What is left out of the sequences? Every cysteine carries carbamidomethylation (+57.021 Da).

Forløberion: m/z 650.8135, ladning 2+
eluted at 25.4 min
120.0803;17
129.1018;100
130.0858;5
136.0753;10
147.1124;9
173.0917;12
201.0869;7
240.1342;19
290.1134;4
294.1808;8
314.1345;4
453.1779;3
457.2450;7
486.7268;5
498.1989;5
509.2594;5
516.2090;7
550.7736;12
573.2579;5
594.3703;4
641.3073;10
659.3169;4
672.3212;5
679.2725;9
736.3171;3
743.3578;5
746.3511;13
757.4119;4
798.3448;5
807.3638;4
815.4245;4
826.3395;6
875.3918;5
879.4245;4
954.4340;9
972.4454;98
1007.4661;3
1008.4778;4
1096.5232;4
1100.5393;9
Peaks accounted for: 120.08: imm F; 129.10: y1-H2O+; 130.09: y1-NH3+; 136.08: imm Y; 147.11: y1+; 173.09: a2+; 201.09: b2+; 290.11: SW(ox) internal; 294.18: y2+; 314.13: PES internal; 453.18: SW(ox)Y internal; 457.25: y3+; 486.73: y7++; 516.21: PESW(ox) internal; 550.77: y8++; 641.31: y4-H2O+; 659.32: y4+; 679.27: PESW(ox)Y internal; 746.35: y5+; 826.34: PESW(ox)YF internal; 875.39: y6+; 954.43: y7-H2O+; 972.45: y7+; 1100.54: y8+
Suggested sequence: AEKPESW(ox)YFK, probability 90%
Molecular formula: C62H85N13O18
Calculated mass: 1299.6136 Da
Precursor mass error: -0.8 ppm
Matched intensity: 82%
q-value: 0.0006
Protein match: Outer membrane protein beta-barrel domain-containing protein (Fjoh_1311, A5FKD0)
Species: Flavobacterium johnsoniae
Observed mass: 1299.612 Da

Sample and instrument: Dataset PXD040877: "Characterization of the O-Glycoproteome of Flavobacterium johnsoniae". The origin of the sample is Flavobacterium johnsoniae UW101. The sample: strain: UW101; extract: SDS-PAGE gel bands, trypsin digest. Proteins were proteolysed with trypsin. The data come from Orbitrap Fusion Lumos.